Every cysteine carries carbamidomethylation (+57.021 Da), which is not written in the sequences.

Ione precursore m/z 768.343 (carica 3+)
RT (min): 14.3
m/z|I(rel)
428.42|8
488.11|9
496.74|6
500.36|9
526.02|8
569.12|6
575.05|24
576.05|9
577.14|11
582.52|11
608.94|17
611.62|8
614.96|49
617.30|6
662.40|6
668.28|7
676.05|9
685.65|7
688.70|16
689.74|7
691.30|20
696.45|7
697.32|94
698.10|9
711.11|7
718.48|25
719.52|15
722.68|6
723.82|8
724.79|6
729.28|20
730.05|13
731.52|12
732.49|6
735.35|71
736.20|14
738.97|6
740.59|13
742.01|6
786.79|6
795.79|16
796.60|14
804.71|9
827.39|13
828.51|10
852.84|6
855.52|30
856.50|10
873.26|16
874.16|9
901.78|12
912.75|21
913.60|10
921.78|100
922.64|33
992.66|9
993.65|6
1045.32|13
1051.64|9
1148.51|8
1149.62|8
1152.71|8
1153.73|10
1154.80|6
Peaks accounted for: y5 at 617.30, y6 at 718.48, y7 at 855.52, y7(2+) at 428.42, y8(2+) at 496.74, y10(2+) at 611.62, y11(2+) at 676.05, y12(2+) at 740.59, y13(2+) at 804.71, y14(2+) at 873.26, y14(3+) at 582.52, y15(2+) at 921.78, y15(3+) at 614.96, y17(2+) at 1045.32, y17(3+) at 697.32, y18(3+) at 735.35, b6 at 696.45, y4 or y12-H2O(3+) at 488.11, y8 or y16-H2O(2+) at 992.66, y6 isotope at 719.52, y7 isotope at 856.50
Assignment: VDSCPHQEETQHHTEEALR, probability 99%
PTMs: only the fixed ones; Monoisotopic mass: 2302.0033 Da; Matched intensity: 53%; Bond coverage: 12 of 18; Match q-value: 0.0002; Source protein: Rho GTPase-activating protein 19 (ARHGAP19, Q14CB8); Organism: Homo sapiens; Observed mass: 2302.007 Da; Residues the ladder does not order: S3-C4, T10-Q11, E15-R19

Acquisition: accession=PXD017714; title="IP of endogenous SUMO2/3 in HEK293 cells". The origin of the sample is Homo sapiens. Experimental condition: strain: HEK293 Flp-In T-REx; material: cells; genotype: tetracycline-inducible BirA*-glucocorticoid receptor (wild type GR); treatment: vehicle (ethanol); time: 2 h; temperature: heat shock 43 °C; extract: SUMO2/3 immunoprecipitation. Digestion enzyme: trypsin. Mass spectrometer LTQ Orbitrap Elite, fragmentation CID. Fragment masses are of low resolution, good to about 0.5 m/z.